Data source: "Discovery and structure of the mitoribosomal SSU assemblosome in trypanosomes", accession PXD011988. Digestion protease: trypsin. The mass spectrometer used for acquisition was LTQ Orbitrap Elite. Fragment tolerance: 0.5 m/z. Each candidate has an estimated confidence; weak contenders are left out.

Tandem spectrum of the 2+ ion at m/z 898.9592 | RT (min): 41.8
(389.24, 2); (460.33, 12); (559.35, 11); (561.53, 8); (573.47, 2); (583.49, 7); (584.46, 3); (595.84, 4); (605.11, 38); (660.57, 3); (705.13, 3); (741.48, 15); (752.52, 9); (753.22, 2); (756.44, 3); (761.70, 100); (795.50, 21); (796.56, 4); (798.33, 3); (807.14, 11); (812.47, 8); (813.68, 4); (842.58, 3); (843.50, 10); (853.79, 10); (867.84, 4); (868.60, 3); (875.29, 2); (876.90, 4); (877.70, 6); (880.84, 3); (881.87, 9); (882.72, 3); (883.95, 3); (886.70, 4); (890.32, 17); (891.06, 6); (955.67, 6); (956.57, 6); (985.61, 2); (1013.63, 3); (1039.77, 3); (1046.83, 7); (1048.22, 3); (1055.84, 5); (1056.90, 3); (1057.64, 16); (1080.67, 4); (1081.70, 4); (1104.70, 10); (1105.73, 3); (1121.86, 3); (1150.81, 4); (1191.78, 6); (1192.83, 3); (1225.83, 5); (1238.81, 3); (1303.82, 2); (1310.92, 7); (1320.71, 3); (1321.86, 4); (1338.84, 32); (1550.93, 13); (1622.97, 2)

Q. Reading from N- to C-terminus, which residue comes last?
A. R (arginine).

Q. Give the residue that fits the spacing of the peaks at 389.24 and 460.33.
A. Measured gap 71.09 versus residue mass 71.04: a match to alanine (A).

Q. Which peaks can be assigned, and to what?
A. 389.24 = b3, 460.33 = b4, 559.35 = y4, 561.53 = y9++, 605.11 = y10++, 705.13 = y12++, 752.52 = y13-H2O++ or b13-H2O++, 761.70 = y13++ or b13++, 795.50 = y6-NH3, 796.56 = y6-NH3 iso1, 812.47 = y6, 890.32 = prec-H2O++, 985.61 = b9, 1104.70 = y9-NH3, 1105.73 = y9-NH3 iso1, 1121.86 = y9, 1191.78 = y10-NH3, 1192.83 = y10-NH3 iso1, 1238.81 = b11, 1320.71 = y11-NH3, 1622.97 = b14

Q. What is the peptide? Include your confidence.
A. {"C[+57.0215]DLAESPLVPRPWTR": "very high, 99%"}

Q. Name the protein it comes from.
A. Trans-sialidase (Tb09.211.4510, Q38D60), residues 199 to 213.

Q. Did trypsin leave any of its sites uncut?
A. There are none.

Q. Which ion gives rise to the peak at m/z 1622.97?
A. m/z 1622.97 = b14; the first 14 residues (CDLAESPLVPRPWT), charge 1+.